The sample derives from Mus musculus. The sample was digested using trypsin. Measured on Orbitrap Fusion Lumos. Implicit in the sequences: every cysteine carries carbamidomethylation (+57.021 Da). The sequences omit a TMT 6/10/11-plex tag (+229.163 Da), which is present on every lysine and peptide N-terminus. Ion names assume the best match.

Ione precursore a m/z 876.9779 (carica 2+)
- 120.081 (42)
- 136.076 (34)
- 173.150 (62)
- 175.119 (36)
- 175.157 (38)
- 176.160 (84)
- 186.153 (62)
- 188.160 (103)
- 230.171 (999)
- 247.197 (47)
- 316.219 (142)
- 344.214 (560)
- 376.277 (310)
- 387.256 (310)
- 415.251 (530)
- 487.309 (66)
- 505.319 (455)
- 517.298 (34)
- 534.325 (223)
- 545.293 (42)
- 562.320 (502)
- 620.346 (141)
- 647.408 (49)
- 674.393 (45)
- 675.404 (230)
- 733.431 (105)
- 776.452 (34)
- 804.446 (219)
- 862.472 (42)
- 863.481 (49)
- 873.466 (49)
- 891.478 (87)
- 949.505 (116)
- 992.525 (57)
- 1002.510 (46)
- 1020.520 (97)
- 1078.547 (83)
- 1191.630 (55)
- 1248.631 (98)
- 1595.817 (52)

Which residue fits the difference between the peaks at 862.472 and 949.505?
Gap of 87.033 observed, consistent with residue mass 87.032 for serine (S).

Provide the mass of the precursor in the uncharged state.
That works out to 1751.941 Da: (m/z − 1.00728) × 2.

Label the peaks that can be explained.
376.277 [y1], 505.319 [y2], 620.346 [y3], 733.431 [y4], 862.472 [y5], 949.505 [y6], 1078.547 [y7], 1191.630 [y8], 344.214 [b1], 415.251 [b2], 562.320 [b3], 675.404 [b4], 804.446 [b5], 891.478 [b6], 1020.520 [b7], 1248.631 [b9], 487.309 [y2-H2O], 545.293 [b3-NH3], 873.466 [b6-H2O], 1002.510 [b7-H2O], 316.219 [a1], 387.256 [a2], 534.325 [a3], 647.408 [a4], 776.452 [a5], 863.481 [a6], 992.525 [a7], 120.081 [immonium F], 230.171 [intact tag]

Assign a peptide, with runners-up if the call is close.
NAFLESELDEK (prob. 99%)

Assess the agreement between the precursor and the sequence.
theoretical_mz=876.9746; error=+3.7 ppm.

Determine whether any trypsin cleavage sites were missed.
There are none.

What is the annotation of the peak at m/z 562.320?
The peak at m/z 562.320 comes from b3, that is, the first 3 residues (NAF), charge 1+.